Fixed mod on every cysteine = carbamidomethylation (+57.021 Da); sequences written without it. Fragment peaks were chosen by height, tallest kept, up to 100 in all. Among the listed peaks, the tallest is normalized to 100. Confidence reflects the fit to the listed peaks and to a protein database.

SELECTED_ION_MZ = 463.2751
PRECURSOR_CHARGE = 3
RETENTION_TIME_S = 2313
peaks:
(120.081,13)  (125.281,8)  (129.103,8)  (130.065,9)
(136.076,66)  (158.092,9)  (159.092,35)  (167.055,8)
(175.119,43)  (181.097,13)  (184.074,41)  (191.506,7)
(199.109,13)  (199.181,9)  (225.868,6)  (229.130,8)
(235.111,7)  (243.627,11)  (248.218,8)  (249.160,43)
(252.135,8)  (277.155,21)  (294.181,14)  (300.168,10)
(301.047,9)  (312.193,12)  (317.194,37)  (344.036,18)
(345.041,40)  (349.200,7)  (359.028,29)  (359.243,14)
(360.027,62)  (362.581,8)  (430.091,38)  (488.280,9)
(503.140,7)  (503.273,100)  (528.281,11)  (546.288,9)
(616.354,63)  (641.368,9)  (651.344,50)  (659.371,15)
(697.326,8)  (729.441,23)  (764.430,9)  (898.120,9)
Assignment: LYAPTILLWAAR (very high)
Precursor error: +0.8 ppm
Share of listed intensity explained: 56%
Cleavages seen: 7 of 11
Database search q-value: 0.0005
Measured neutral mass: 1386.803 Da
Specificity: one end was not made by the enzyme
Stretches of unproven order: L1-Y2, A3-T5
Explained peaks:
- immonium Y, 136.076
- y1-NH3, 158.092
- immonium W, 159.092
- y1, 175.119
- PT-H2O internal, 181.097
- PT internal, 199.109
- y2-NH3, 229.130
- y4-NH3(2+), 243.627
- a2, 249.160
- b2, 277.155
- PTI-H2O internal, 294.181
- y3-NH3, 300.168
- PTI internal, 312.193
- y3, 317.194
- y4, 503.273
- b5-H2O, 528.281
- b5, 546.288
- y5, 616.354
- b6-H2O, 641.368
- b6, 659.371
- y6, 729.441

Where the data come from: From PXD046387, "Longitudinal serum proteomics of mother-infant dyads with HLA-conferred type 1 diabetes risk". organism=Homo sapiens. Recorded for this sample: material: cord blood serum; clinical group: HLA-conferred type 1 diabetes risk; time: birth. For digestion, trypsin was used. Spectra were acquired by HCD fragmentation; the instrument was Q Exactive HF.